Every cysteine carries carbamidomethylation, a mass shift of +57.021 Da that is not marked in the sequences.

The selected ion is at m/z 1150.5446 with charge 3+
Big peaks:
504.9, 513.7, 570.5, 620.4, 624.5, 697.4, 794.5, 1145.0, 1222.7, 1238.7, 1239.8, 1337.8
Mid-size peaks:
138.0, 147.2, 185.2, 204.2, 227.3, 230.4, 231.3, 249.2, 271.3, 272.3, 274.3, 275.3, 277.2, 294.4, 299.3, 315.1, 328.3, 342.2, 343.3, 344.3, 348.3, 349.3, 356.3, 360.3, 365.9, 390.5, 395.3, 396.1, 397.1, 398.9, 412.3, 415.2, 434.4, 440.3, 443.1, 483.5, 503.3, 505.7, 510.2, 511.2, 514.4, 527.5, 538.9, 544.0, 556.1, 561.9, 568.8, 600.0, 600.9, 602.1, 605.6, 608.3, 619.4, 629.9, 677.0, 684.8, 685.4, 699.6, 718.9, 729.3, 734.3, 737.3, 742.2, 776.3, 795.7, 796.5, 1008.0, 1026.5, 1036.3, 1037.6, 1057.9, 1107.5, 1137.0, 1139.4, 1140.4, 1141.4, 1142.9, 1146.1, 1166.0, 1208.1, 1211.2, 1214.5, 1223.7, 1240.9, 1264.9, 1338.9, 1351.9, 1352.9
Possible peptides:
* NRAPEEVTELVLDNCLCVN[Deamidated]GEIEGLNDTFK (probable, 85%)
* anything else (outside chance, 15%)
Modifications: deamidation on N19 | Chemical formula: C145H233N39O54S2 | Monoisotopic mass: 3448.6127 Da | Error: -0.2 ppm | Matched intensity: 39% | Bond coverage: 16 of 29 | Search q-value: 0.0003 | Source protein: Acidic leucine-rich nuclear phosphoprotein 32 family member E (Anp32e, P97822) | Residues: 13-42 | Organism: Mus musculus | Residues the ladder does not order: N1-R2, P4-E6, T8-E9, D13-C17, G20-E23, G24-L25, N26-D27
Fragment assignments: y1+ at 147.2, b2+ at 271.3, y2-NH3+ at 277.2, y2+ at 294.4, b3+ at 342.2, y3+ at 395.3, b7++ at 398.9, b9++ at 513.7, b10++ at 570.5, y5+ at 624.5, b6+ at 697.4, y13++ at 718.9, y7+ at 794.5, y7+ isotope at 795.7, b7+ at 796.5, b9+ at 1026.5, y11+ at 1222.7, y11+ isotope at 1223.7, b11+ at 1238.7, b11+ isotope at 1239.8, y12+ at 1337.8, y12+ isotope at 1338.9, b12+ at 1351.9, b12+ isotope at 1352.9

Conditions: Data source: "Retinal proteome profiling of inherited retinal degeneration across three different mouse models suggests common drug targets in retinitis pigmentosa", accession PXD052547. The sample was sourced from Mus musculus. Recorded for this sample: material: retina; genotype: RhoP23H/WT heterozygous; health: retinitis pigmentosa model (autosomal dominant). Protease for the digest: trypsin. Setup: Orbitrap Fusion Lumos, HCD. The fragment scans are low resolution (about ±0.5 m/z).